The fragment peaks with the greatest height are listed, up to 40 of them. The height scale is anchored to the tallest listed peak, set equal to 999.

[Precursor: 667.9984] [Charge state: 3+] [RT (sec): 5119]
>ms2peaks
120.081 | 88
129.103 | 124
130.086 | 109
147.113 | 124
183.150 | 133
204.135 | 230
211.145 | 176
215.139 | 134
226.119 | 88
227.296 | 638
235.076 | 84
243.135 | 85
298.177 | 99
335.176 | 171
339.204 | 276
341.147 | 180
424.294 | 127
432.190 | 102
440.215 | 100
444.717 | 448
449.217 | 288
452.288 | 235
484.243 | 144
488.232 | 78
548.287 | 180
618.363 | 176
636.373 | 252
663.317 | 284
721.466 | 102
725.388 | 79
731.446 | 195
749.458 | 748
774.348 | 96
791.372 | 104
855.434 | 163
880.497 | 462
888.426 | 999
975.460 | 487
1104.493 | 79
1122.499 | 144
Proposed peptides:
1. LPLGAPSLMM(+15.99)SPQDVNMGK - very strong
Modified residues: oxidation on M10
Calculated mass: 2000.9733 Da
Error: +0.0 ppm
Share of listed intensity explained: 85%
Backbone bonds with an ion: 14 of 18
Order taken from the database: L1-P2, L3-A5, P6-S7
Peak annotations: 129.10 -> y(1)-18, 130.09 -> y(1)-17, 147.11 -> y(1), 183.15 -> a(2), 204.14 -> y(2), 211.15 -> b(2), 226.12 -> PQ internal, 235.08 -> M(+15.99)S internal, 298.18 -> PSL internal, 335.18 -> y(3), 339.20 -> PLGA internal, 341.15 -> PQD internal, 424.29 -> a(5), 432.19 -> y(4)-17, 440.22 -> PQDV internal, 444.72 -> y(8)^2, 449.22 -> y(4), 452.29 -> b(5), 488.23 -> y(9)^2, 548.29 -> y(5), 618.36 -> b(7)-18, 636.37 -> b(7), 663.32 -> y(6), 721.47 -> a(8), 731.45 -> b(8)-18, 749.46 -> b(8), 774.35 -> y(7)-17, 791.37 -> y(7), 880.50 -> b(9), 888.43 -> y(8), 975.46 -> y(9), 1104.49 -> y(10)-18, 1122.50 -> y(10)

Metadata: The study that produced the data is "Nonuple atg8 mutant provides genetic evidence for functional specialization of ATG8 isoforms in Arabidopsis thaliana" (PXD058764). Derived from Arabidopsis thaliana. The proteins were cleaved with trypsin. Recorded with HCD fragmentation (instrument: Orbitrap Exploris 480).